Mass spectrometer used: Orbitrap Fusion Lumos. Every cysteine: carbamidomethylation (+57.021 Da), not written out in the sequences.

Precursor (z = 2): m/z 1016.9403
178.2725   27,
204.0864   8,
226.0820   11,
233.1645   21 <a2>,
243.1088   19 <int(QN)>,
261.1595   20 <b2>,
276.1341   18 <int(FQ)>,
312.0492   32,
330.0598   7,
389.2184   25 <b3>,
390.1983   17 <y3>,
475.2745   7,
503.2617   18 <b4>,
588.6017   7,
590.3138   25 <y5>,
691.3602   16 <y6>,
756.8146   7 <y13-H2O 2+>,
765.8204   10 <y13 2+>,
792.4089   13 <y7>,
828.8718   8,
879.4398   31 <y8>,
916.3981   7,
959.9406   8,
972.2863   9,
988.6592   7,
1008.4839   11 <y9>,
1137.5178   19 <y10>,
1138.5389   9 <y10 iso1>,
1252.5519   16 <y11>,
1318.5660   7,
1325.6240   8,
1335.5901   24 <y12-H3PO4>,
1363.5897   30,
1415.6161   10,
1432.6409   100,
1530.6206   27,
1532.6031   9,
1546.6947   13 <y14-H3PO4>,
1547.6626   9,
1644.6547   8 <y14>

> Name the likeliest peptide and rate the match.
IFQNPT(+79.97)DEESTTSLNEK
Confidence: near certain, 99%
Other candidates: none close

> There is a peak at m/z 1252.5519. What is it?
The ion y11 gives the peak at m/z 1252.5519; it corresponds to the last 11 residues (DEESTTSLNEK), charge 1+.